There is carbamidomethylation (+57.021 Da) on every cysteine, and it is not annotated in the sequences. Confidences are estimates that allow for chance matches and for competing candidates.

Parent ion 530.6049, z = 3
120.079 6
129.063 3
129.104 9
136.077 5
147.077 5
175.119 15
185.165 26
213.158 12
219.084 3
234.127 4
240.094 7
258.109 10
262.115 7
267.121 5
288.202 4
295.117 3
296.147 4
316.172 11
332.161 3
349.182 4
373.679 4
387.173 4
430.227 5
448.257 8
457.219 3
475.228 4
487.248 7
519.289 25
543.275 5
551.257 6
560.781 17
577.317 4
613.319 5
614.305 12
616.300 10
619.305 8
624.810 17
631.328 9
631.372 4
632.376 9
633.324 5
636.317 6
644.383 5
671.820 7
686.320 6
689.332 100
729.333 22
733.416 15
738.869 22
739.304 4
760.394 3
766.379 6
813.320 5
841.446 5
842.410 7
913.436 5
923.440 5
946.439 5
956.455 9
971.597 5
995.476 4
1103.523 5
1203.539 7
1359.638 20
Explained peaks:
m/z 175.12: y1
m/z 631.33: y5
m/z 316.17: y5^2
m/z 373.68: y6^2
m/z 430.23: y7^2
m/z 487.25: y8^2
m/z 560.78: y9^2
m/z 624.81: y10^2
m/z 689.33: y11^2
m/z 738.87: y12^2
m/z 213.16: b2
m/z 613.32: y5-H2O
m/z 614.31: y5-NH3
m/z 729.33: y6-NH3
m/z 842.41: y7-NH3
m/z 956.46: y8-NH3
m/z 1103.52: y9-NH3
m/z 616.30: y10-NH3^2
m/z 1359.64: y11-H2O
m/z 185.17: a2
m/z 258.11: int EQ
m/z 457.22: int DANR
m/z 120.08: imm(F)
Shortlist:
1. LVEQFNIDANRDR	very strong
PTMs: none | Calculated monoisotopic mass: 1588.7958 Da | Share of listed intensity explained: 60% | Backbone bonds with an ion: 9 of 12 | Precursor neutral mass: 1588.793 Da | Order not shown by the fragments: A9-D12

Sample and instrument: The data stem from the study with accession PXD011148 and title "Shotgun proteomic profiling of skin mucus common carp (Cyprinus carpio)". The analysed material came from Cyprinus carpio. Sample conditions: material: skin mucus; treatment: non-exposed control; group: non-exposed control. The digesting enzyme was trypsin. Measured on TripleTOF 5600.